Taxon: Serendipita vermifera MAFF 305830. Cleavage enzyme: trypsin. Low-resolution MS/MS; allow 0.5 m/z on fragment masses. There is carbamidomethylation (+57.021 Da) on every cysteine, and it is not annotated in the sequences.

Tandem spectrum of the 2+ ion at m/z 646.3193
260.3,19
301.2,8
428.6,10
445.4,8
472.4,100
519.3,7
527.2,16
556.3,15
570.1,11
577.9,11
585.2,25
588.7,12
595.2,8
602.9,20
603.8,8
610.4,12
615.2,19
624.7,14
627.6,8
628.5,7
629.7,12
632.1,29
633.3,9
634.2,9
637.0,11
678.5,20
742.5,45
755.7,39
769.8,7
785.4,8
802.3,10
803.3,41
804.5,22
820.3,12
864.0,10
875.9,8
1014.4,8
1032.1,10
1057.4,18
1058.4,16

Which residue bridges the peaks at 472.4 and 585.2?
The spacing comes out at 112.8. That corresponds to leucine or isoleucine (L/I), residue mass 113.1.

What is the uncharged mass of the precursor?
Mass (neutral) 1290.624 Da, computed as (m/z − 1.00728) × 2.

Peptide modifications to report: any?
Modified: yes (oxidation on M2).

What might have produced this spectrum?
SM[+15.9949]GNMIGLPDLK
Reliability: fairly confident, 85%
Competing matches: SMGNM[+15.9949]IGLPDLK, doubtful, 10%

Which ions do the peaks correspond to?
y2 at 260.3; y4 at 472.4; b5-H2O at 519.3; y5 at 585.2; y11++ at 602.9; y7 at 755.7; b8-H2O at 802.3; b8-NH3 at 803.3; b8 at 820.3; b10-H2O at 1014.4; y10 at 1057.4

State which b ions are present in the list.
b8.